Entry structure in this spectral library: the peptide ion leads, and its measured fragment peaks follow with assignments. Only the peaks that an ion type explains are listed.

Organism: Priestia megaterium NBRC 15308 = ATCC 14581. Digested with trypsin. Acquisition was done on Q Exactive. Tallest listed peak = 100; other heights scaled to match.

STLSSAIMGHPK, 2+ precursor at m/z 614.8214
86.097 (100) imm(L/I) / 110.071 (18) imm(H) / 129.102 (13) y1-H2O / 130.086 (4) y1-NH3 / 147.113 (7) y1 / 161.092 (17) a2 / 167.093 (5) int GH-CO / 171.076 (20) b2-H2O
173.128 (4) int LS-CO / 183.113 (2) int LS-H2O / 187.144 (6) int TL-CO / 189.087 (22) b2 / 195.089 (5) int GH / 197.129 (3) int TL-H2O / 201.123 (9) int LS / 215.139 (3) int TL
226.155 (10) y2-H2O / 228.097 (6) int SSA-H2O / 235.119 (5) int HP / 244.165 (32) y2 / 246.108 (2) int SSA / 284.160 (21) b3-H2O / 302.170 (2) b3 / 326.128 (15) int MGH
359.193 (2) int LSSA / 371.192 (2) b4-H2O / 381.223 (4) y3 / 438.245 (9) y4 / 439.210 (8) int IMGH / 569.286 (21) y5 / 682.368 (11) y6 / 753.406 (8) y7
840.435 (10) y8 / 927.465 (9) y9
ID confidence: 99%

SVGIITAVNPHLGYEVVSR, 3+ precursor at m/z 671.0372
143.118 (25) int GI-CO / 145.097 (4) int TA-CO / 158.093 (3) y1-NH3 / 159.113 (77) a2 / 171.113 (7) int GI / 173.092 (10) int TA / 175.119 (7) y1 / 187.108 (36) b2
193.097 (5) int GY-CO / 197.129 (9) int IT-H2O / 207.124 (5) int PH-CO / 214.119 (4) int VN / 215.139 (6) int IT / 221.092 (3) int GY / 227.176 (2) int II / 235.119 (22) int PH
244.129 (42) b3 / 251.150 (9) int HL / 262.151 (4) y2 / 268.165 (13) int ITA-H2O / 272.161 (4) int TAV / 286.175 (3) int ITA / 329.218 (19) a4 / 339.203 (4) b4-H2O
357.213 (5) b4 / 361.219 (2) y3 / 385.246 (3) int GIIT / 386.205 (3) int TAVN / 449.206 (2) int GYEV / 460.288 (9) y4 / 569.799 (2) y10-H2O(2+) / 589.330 (4) y5
752.391 (8) y6 / 809.414 (59) y7 / 922.498 (45) y8 / 1059.559 (39) y9 / 1156.611 (100) y10 / 1253.629 (4) y11-NH3 / 1270.652 (23) y11 / 1369.723 (2) y12
1440.768 (3) y13 / 1541.812 (6) y14
ID confidence: 99%

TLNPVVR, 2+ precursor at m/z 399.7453
70.066 (20) imm(P) / 72.081 (12) imm(V) / 86.097 (19) imm(L/I) / 112.087 (6) imm(R-NH3) / 158.092 (7) y1-NH3 / 175.119 (39) y1 / 197.128 (10) b2-H2O / 235.658 (7) y4(2+)
257.161 (4) y2-NH3 / 274.188 (3) y2 / 373.256 (5) y3 / 453.281 (4) y4-NH3 / 470.308 (100) y4
ID confidence: 95%

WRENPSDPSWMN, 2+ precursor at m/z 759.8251
112.087 (3) imm(R-NH3) / 133.061 (42) y1 / 157.097 (7) int PS-CO / 159.091 (87) imm(W) / 167.081 (5) int PS-H2O / 185.092 (13) int PS / 244.093 (4) int EN / 246.123 (3) int SW-CO
247.074 (10) y2-NH3 / 264.100 (20) y2 / 274.118 (7) int SW / 282.108 (8) int PSD-H2O / 290.131 (7) int WM-CO / 300.118 (8) int PSD / 318.127 (5) int WM / 326.163 (9) b2-NH3
343.184 (13) b2 / 353.161 (19) int PSW-H2O / 371.170 (20) int PSW / 450.181 (3) y3 / 472.228 (5) b3 / 502.210 (3) int PSWM / 558.277 (4) a4 / 569.246 (4) b4-NH3
586.269 (14) b4 / 634.265 (3) y5 / 770.358 (6) b6 / 867.366 (11) b7-H2O / 885.383 (100) b7 / 1051.457 (15) b9-H2O / 1069.459 (4) b9
ID confidence: 99%